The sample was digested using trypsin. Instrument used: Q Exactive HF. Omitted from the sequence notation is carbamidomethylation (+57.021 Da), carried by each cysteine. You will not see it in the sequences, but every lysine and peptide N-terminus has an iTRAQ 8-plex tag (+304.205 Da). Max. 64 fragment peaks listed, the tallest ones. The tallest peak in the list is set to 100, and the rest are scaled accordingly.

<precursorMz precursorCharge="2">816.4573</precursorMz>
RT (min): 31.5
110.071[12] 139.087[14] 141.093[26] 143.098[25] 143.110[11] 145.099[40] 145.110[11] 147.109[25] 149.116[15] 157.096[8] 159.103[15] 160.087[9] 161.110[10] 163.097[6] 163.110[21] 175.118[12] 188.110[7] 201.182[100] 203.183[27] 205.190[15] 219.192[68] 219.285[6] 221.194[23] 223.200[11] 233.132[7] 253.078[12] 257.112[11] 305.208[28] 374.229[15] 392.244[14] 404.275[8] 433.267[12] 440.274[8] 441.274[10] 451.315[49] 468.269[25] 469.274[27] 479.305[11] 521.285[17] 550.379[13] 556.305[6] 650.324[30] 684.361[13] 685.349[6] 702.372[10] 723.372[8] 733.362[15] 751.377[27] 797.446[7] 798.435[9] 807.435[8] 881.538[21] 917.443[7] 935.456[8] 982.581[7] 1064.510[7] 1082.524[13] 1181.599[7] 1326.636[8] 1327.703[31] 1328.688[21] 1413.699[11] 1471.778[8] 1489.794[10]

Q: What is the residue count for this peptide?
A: Length: 9 residues.

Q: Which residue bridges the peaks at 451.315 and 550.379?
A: The gap comes to 99.064. The residue that fits is valine (V), residue mass 99.068.

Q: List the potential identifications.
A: SEETPSFVK, near certain

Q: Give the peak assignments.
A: y1 at 451.32, y2 at 550.38, y5 at 881.54, y5++ at 441.27, y6 at 982.58, b1 at 392.24, b2 at 521.29, b3 at 650.32, b4 at 751.38, b6 at 935.46, b7 at 1082.52, b8 at 1181.60, b4-H2O at 733.36, b6-H2O at 917.44, b7-H2O at 1064.51

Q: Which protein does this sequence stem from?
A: Broad-complex protein isoform 4 (C7M84_012031, A0A3R7QJT7), residues 243 to 251.

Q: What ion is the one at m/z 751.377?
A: The annotation at m/z 751.377 is b4, which stands for the first 4 residues (SEET), charge 1+.